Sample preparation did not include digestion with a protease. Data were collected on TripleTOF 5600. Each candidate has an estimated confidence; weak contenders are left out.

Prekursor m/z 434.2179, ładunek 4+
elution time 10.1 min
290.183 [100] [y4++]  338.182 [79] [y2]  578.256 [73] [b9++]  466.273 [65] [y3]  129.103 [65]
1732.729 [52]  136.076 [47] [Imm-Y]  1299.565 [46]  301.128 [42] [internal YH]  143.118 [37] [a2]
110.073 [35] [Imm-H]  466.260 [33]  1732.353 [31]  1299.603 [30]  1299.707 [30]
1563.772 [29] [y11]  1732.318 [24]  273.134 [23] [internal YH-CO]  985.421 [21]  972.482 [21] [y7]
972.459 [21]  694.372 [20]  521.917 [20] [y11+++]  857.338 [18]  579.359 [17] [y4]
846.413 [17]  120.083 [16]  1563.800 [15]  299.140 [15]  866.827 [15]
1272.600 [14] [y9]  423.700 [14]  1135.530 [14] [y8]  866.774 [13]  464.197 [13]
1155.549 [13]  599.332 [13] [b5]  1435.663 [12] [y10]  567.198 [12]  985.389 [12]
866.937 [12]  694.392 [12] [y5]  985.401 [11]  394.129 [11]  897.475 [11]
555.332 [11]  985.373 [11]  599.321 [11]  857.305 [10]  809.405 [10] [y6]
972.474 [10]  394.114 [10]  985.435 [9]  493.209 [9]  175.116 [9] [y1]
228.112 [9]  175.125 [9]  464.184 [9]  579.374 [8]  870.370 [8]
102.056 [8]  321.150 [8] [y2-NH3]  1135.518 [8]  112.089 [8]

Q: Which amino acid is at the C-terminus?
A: R = arginine.

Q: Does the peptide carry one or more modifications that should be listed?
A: Modifications to report: none.

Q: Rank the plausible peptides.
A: AVKYHYYDDLKYR (prob. 0.99)

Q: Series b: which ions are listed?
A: b5 and b9.